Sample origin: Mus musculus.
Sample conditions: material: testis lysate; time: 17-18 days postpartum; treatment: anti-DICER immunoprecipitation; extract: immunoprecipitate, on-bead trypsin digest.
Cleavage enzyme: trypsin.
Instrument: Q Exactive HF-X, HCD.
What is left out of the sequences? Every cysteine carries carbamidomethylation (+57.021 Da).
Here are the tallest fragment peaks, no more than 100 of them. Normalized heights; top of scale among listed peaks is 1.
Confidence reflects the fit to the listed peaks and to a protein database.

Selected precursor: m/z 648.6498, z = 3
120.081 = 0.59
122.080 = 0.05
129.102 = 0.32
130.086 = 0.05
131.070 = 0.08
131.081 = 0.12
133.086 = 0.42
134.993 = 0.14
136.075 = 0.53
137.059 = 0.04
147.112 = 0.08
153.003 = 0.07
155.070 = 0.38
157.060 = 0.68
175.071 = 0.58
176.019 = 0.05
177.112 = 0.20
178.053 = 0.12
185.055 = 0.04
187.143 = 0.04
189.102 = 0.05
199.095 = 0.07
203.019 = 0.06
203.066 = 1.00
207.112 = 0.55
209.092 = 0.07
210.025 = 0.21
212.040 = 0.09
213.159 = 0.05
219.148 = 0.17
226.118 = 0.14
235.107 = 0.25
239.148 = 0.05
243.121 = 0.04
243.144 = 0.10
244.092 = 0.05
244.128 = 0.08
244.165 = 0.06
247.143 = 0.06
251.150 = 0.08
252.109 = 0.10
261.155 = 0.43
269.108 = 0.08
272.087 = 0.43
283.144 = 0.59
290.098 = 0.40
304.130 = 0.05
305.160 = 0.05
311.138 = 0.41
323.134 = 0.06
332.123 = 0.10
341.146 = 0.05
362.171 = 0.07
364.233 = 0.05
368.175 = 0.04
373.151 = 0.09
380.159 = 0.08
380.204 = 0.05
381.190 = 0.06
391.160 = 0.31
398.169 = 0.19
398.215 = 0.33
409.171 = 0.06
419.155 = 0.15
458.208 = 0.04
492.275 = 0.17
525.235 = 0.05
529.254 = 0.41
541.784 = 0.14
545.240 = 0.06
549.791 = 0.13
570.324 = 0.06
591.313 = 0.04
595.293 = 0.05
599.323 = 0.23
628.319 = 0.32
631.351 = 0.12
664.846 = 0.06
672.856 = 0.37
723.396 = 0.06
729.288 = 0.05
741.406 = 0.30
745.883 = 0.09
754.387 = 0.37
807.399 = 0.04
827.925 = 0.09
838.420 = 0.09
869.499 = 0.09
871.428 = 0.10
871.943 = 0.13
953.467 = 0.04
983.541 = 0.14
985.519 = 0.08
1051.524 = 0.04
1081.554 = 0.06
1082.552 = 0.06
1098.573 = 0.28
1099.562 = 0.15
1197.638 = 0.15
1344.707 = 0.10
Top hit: SDSFYFVDNKLVMHNK (prob. 0.99)
Formula: C88H130N22O26S
Theoretical neutral mass: 1942.9247 Da
Error: +1.5 ppm
Share of listed intensity explained: 68%
Bond coverage: 14 of 15
Source protein: Protein unc-119 homolog B (Unc119b, Q8C4B4)
Position in protein: 227-242
Peak annotations: 147.112 [y1], 261.155 [y2], 131.081 [y2^2+], 398.215 [y3], 529.254 [y4], 628.319 [y5], 741.406 [y6], 869.499 [y7], 983.541 [y8], 492.275 [y8^2+], 1098.573 [y9], 549.791 [y9^2+], 1197.638 [y10], 599.323 [y10^2+], 1344.707 [y11], 672.856 [y11^2+], 754.387 [y12^2+], 827.925 [y13^2+], 203.066 [b2], 290.098 [b3], 129.102 [y1-H2O], 130.086 [y1-NH3], 243.144 [y2-H2O], 244.128 [y2-NH3], 380.204 [y3-H2O], 381.190 [y3-NH3], 185.055 [b2-H2O], 272.087 [b3-H2O], 419.155 [b4-H2O], 729.288 [b6-H2O], 175.071 [a2], 207.112 [int. SF-CO], 213.159 [int. LV], 219.148 [int. FV-CO], 235.107 [int. SF], 247.143 [int. FV], 252.109 [int. HN], 269.108 [int. MH], 283.144 [int. FY-CO], 311.138 [int. FY], 362.171 [int. FVD], 368.175 [int. VMH], 380.159 [int. SFY-H2O], 398.169 [int. SFY], 458.208 [int. FYF], 525.235 [int. YFVD], 545.240 [int. SFYF], 120.081 [immonium F], 136.075 [immonium Y]